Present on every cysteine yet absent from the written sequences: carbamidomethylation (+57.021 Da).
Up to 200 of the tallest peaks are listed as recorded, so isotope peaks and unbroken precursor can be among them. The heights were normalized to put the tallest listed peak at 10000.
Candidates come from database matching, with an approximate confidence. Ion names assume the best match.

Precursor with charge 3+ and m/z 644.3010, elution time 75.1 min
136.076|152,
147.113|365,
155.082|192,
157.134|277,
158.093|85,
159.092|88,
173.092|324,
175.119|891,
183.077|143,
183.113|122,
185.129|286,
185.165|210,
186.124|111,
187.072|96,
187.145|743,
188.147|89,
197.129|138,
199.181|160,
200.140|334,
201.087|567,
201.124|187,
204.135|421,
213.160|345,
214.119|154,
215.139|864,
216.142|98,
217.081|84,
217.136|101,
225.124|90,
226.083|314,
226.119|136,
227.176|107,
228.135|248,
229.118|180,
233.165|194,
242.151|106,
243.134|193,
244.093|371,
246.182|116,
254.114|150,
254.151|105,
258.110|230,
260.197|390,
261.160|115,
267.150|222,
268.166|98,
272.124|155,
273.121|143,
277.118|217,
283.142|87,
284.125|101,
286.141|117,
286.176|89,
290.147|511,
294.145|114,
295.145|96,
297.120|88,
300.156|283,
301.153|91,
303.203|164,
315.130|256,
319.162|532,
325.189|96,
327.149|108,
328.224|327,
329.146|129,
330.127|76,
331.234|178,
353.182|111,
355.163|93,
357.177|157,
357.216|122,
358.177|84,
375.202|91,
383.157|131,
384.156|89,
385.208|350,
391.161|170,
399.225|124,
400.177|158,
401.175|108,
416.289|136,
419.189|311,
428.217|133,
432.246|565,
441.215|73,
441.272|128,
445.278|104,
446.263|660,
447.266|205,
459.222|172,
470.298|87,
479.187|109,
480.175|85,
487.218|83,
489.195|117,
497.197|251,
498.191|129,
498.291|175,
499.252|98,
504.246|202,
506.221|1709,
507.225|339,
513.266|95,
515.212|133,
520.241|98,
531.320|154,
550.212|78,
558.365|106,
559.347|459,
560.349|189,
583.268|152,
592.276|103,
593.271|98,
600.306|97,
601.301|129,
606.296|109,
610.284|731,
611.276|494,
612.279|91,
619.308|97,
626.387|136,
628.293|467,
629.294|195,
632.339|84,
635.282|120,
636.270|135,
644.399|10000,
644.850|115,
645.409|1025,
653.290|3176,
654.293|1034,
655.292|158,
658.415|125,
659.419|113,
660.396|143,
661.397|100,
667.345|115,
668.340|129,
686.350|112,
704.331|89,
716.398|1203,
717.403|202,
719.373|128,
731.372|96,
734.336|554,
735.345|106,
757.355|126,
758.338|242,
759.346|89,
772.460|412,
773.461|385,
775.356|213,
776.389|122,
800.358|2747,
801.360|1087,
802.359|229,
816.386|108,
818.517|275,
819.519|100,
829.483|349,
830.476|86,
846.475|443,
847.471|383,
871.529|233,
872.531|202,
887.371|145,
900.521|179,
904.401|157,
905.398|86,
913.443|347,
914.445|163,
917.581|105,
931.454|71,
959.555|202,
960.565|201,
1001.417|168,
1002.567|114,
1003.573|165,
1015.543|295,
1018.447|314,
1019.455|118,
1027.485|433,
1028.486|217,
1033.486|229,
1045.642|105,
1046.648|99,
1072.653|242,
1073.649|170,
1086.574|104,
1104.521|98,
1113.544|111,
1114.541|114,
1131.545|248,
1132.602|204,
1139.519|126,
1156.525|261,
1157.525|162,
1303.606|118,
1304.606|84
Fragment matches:
158.093  y1-NH3
173.092  a2
175.119  y1
183.077  b2-H2O
200.140  int. NL-CO
201.087  b2
217.081  int. SE
226.083  int. EN-H2O
228.135  int. NL
233.165  int. LF-CO
244.093  int. EN
254.114  b3-H2O
261.160  int. LF
267.150  int. FF-CO
272.124  b3
273.121  y2-NH3
277.118  int. FE
290.147  y2
295.145  int. FF
297.120  int. AEN-H2O
315.130  int. AEN
327.149  y5++
357.177  int. ENL
358.177  int. ENL M+1
375.202  int. NLF
383.157  b4-H2O
391.161  int. FEN
401.175  y3-H2O
419.189  y3
428.217  int. AENL
487.218  a5
489.195  y4-NH3
497.197  b5-H2O
504.246  int. ENLF
506.221  y4
507.225  y4 M+1
515.212  b5
600.306  a6
610.284  b6-H2O
628.293  b6
629.294  b6 M+1
635.282  y5-H2O
653.290  y5
654.293  y5 M+1
655.292  y5 M+2
757.355  b7-H2O
758.338  b7-NH3
759.346  b7-NH3 M+1
775.356  b7
800.358  y6
801.360  y6 M+1
802.359  y6 M+2
887.371  b8-NH3
904.401  b8
905.398  b8 M+1
913.443  y7
914.445  y7 M+1
1001.417  b9-NH3
1018.447  b9
1019.455  b9 M+1
1027.485  y8
1028.486  y8 M+1
1156.525  y9
1157.525  y9 M+1
1303.606  y10
1304.606  y10 M+1
Rank 1: EAAENLFENLFFSEDR
Chance of being right: 0.99
Modified residues: none
Formula: C86H123N21O30
Precursor mass error: +3.5 ppm
Matched intensity: 39%
Backbone bonds with an ion: 13 of 15
From protein: DNA-directed RNA polymerase subunit beta (rpoB, Q7N9A4)
Residues whose order the peaks leave open: E1-A2, E4-N5

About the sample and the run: Sample species: Photorhabdus laumondii. The study examines how the Hfq-dependent small RNA ArcZ controls specialized metabolite production in entomopathogenic bacteria by base-pairing with the mRNA of the repressor HexA. Label-free proteomics of bacterial cell pellets was used alongside transcriptomics to describe the regulon. Cleavage enzyme: trypsin. The mass spectrometer was Q Exactive.